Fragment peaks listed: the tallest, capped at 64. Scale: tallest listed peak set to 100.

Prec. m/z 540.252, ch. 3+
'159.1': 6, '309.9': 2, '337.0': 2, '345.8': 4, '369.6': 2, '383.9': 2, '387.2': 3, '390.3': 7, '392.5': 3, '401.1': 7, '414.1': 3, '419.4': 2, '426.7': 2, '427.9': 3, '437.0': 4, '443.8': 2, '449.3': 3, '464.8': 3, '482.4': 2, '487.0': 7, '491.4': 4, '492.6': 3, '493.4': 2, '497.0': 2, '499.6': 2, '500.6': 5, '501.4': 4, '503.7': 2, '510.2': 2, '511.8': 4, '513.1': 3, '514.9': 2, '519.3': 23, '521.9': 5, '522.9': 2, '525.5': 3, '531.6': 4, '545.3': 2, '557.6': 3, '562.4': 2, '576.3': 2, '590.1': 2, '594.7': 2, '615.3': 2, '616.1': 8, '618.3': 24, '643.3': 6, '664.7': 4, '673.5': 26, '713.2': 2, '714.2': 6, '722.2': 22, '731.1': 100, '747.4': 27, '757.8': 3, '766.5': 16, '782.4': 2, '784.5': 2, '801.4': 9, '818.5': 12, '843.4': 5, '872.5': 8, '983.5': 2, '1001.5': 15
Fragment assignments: 390.3 -> y3 +QSR; 519.3 -> y4 +E; 618.3 -> y5 +V; 747.4 -> y6 +E; 818.5 -> y7 +A; 673.5 -> y11²⁺; 731.1 -> y12²⁺ +D; 766.5 -> y13²⁺ +A; 159.1 -> b2 +SA; 545.3 -> b5 +DDR; 801.4 -> b7 +QQ; 872.5 -> b8 +A; 1001.5 -> b9 +E; 615.3 -> b11²⁺ +VE
Best match: SADDRQQAEVEQSR
Est. probability: 0.99
Chemical formula: C62H103N23O28 | Theoretical neutral mass: 1617.7343 Da | Bond coverage: 9 of 13 | Order taken from the database: D4-R5, Q12-R14

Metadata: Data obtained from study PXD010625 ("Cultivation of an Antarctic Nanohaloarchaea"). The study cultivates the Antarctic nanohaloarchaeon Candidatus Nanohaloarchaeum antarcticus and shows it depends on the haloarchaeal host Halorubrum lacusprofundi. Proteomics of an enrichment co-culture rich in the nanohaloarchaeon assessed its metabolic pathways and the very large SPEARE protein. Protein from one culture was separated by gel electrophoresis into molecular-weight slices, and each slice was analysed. Sample conditions: run type: fraction series; organism: Candidatus Nanohaloarchaeum antarcticus with Halorubrum lacusprofundi (enrichment co-culture); material: cells (whole cell protein extract); extract: SDS-PAGE gel slice, in-gel trypsin digest; fraction: gel slice 175-315 kDa. Proteins were cut into peptides with trypsin. For these measurements the instrument was Orbitrap Fusion Lumos. Expect fragment mass errors of up to 0.5 m/z.